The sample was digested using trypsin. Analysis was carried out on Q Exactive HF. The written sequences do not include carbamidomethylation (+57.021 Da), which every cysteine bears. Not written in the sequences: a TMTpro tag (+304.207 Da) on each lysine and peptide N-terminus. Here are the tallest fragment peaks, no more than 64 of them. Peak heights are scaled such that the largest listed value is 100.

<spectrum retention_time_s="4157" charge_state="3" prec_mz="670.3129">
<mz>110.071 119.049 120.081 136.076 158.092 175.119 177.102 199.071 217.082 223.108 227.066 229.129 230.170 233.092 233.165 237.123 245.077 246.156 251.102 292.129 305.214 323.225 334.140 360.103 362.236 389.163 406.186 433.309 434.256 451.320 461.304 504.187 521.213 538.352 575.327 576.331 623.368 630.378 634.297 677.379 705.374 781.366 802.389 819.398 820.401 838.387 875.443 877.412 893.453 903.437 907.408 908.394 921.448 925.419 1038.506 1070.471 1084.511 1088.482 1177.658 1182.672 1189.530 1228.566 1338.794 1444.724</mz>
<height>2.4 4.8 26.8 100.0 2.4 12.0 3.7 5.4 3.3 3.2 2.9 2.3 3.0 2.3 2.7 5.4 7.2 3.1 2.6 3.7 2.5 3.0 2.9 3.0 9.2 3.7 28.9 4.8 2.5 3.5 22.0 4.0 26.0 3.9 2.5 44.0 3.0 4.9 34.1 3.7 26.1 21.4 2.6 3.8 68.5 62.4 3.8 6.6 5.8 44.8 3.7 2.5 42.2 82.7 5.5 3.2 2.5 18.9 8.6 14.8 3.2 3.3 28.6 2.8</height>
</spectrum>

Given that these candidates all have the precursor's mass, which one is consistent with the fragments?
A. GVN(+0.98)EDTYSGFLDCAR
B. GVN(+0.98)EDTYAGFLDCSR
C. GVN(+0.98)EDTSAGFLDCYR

It is A, GVN(+0.98)EDTYSGFLDCAR.

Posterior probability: 99%
Peak annotations: 136.076 immonium Y, 925.419 y8, 820.401 b5, 838.387 y7, 903.437 b6-H2O, 576.331 b3, 921.448 b6, 634.297 y5, 406.186 y3, 120.081 immonium F, 705.374 b4, 521.213 y4, 461.304 b2, 781.366 y6, 1088.482 y9, 175.119 y1, 362.236 b1, 245.077 internal-N(+0.98)E, 893.453 a6, 199.071 internal-DT-H2O, 433.309 a2, 504.187 y4-NH3, 292.129 internal-SGF, 389.163 y3-NH3, 907.408 y8-H2O, 677.379 a4, 1228.566 b9, 217.082 internal-DT, 1189.530 y10, 1070.471 y9-H2O, 223.108 internal-YS-CO, 246.156 y2, 360.103 internal-N(+0.98)ED, 227.066 internal-N(+0.98)E-H2O, 251.102 internal-YS, 802.389 b5-H2O, 1084.511 b7, 305.214 whole tag, 908.394 y8-NH3, 158.092 y1-NH3, 229.129 y2-NH3, 233.092 internal-YS-H2O